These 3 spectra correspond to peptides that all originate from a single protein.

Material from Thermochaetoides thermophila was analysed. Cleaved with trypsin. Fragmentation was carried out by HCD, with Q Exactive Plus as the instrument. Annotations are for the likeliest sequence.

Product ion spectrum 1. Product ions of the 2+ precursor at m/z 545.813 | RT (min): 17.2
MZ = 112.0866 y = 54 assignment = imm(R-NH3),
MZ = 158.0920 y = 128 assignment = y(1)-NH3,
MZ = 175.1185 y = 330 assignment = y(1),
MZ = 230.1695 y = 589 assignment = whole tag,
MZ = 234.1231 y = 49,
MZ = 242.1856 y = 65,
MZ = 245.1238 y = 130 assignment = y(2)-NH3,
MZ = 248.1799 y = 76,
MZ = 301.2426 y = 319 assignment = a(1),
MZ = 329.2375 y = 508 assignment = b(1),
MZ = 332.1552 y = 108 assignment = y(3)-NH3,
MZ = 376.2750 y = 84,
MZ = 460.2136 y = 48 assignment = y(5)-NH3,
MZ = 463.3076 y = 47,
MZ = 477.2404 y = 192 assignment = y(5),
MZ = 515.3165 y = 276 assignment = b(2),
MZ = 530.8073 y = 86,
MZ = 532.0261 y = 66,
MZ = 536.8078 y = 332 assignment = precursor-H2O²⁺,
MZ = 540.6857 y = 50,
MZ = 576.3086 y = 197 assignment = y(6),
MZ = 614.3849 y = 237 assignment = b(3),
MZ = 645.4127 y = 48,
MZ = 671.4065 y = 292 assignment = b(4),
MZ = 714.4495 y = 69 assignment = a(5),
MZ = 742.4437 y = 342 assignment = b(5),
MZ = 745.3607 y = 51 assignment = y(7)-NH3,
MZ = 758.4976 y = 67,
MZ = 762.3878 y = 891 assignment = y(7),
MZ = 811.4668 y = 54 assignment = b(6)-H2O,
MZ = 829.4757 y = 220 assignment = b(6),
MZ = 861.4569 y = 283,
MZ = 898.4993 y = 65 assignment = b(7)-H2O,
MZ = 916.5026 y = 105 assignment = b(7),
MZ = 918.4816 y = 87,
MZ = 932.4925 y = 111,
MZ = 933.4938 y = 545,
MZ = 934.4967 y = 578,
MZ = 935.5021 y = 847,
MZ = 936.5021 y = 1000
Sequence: (tmt)-VWVGASSR (confident)

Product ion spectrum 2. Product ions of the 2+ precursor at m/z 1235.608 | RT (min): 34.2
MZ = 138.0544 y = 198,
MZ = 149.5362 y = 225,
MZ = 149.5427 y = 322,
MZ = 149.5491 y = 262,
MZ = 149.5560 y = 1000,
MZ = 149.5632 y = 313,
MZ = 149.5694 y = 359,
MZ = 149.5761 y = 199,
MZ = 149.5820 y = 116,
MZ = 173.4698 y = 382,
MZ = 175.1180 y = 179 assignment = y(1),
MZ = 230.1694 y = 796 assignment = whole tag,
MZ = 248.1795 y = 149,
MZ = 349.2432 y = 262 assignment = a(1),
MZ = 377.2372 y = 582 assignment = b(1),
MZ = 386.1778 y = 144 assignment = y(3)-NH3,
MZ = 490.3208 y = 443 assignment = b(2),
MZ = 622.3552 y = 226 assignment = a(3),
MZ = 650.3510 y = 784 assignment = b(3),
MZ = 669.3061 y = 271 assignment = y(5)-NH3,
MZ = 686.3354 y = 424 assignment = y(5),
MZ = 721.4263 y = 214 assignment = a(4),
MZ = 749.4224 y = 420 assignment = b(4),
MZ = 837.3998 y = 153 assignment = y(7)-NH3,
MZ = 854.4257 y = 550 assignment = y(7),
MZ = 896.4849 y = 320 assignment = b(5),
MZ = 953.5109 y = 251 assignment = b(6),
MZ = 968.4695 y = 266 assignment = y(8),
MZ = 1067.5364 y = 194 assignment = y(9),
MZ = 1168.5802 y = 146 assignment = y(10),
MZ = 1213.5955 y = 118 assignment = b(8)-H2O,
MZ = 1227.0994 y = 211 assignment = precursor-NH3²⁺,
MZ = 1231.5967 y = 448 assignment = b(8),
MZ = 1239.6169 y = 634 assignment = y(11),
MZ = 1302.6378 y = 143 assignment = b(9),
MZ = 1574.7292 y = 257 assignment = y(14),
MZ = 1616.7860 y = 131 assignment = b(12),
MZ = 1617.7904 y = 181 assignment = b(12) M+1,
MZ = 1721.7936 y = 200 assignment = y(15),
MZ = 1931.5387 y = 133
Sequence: (tmt)-FLC(cam)VFGYDATVNPAPWNNR (confident)

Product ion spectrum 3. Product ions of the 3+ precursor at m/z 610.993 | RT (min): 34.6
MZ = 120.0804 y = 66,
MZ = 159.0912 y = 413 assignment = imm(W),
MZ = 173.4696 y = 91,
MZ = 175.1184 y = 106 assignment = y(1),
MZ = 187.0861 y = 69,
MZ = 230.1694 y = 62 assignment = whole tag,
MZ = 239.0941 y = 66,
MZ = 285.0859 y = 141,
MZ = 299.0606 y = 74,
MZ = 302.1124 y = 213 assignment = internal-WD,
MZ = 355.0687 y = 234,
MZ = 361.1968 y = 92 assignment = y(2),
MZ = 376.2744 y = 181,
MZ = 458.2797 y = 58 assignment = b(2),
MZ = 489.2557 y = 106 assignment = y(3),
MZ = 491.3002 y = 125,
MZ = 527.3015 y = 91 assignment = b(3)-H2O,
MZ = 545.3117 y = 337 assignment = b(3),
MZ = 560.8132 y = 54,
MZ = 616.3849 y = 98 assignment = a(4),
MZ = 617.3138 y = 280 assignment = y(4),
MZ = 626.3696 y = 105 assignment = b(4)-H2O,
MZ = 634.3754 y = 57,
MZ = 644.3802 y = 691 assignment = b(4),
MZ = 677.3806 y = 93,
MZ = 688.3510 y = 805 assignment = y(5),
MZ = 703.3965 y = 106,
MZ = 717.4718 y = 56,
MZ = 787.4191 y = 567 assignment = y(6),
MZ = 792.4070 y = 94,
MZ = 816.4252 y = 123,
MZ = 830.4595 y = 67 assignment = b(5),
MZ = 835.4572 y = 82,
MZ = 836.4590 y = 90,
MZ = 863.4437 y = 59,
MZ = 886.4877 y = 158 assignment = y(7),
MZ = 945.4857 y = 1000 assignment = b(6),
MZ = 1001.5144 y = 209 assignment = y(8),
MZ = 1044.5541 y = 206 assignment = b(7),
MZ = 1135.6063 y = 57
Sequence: (tmt)-DLSVWDVVAQQWR (confident)

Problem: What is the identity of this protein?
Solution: Beta-glucosidase cel3A (CTHT_0046670, G0S9P9, Chaetomium thermophilum).

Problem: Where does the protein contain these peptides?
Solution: FLCVFGYDATVNPAPWNNR (440-458), DLSVWDVVAQQWR (790-802), VWVGASSR (810-817).

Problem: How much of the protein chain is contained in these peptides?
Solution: A total of 40 of 827 residues (5%).